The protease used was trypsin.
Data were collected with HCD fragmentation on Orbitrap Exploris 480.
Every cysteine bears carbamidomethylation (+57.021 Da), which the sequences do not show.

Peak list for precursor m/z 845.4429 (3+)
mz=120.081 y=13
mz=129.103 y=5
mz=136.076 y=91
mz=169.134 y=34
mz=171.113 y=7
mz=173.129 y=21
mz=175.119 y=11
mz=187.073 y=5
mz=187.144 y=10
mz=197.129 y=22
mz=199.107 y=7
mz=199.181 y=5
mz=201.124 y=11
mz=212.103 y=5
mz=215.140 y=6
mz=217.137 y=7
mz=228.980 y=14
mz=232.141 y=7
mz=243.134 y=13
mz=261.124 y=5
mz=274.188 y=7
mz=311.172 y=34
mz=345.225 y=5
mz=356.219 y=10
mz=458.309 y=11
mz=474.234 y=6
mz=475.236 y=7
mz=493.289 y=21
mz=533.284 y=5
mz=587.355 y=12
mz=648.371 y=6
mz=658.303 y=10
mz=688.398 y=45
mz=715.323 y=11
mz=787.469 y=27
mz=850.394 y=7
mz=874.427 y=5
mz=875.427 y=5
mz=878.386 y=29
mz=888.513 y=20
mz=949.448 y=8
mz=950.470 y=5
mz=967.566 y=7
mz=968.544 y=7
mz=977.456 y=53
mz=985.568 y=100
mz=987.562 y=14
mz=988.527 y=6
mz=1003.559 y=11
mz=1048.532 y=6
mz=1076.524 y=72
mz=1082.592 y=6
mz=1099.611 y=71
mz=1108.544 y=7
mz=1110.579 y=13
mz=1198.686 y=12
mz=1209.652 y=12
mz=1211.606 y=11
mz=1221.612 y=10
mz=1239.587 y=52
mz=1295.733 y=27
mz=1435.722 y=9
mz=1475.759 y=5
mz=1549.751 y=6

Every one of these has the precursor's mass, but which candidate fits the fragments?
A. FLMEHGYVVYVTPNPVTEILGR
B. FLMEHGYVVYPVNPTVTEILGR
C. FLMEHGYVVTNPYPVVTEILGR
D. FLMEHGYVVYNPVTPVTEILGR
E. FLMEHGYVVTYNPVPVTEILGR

B = FLMEHGYVVYPVNPTVTEILGR.

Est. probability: 99%
Peak labels:
y1: 175.119
y2: 232.141
y3: 345.225
y4: 458.309
y5: 587.355
y6: 688.398
y7: 787.469
y8: 888.513
y9: 985.568
y9++: 493.289
y10: 1099.611
y11: 1198.686
y12: 1295.733
y12++: 648.371
b5: 658.303
b6: 715.323
b7: 878.386
b8: 977.456
b9: 1076.524
b10: 1239.587
b12: 1435.722
b13: 1549.751
b15++: 874.427
y9-H2O: 967.566
y9-NH3: 968.544
y10-NH3: 1082.592
a7: 850.394
a9: 1048.532
internal-PV-CO: 169.134
internal-LG: 171.113
internal-TV-CO: 173.129
internal-PV: 197.129
internal-PT: 199.107
internal-TV: 201.124
internal-NP: 212.103
internal-EI-CO: 215.140
internal-EI: 243.134
internal-YP: 261.124
internal-PVN: 311.172
internal-EIL: 356.219
internal-YPVN: 474.234
imm F: 120.081
imm Y: 136.076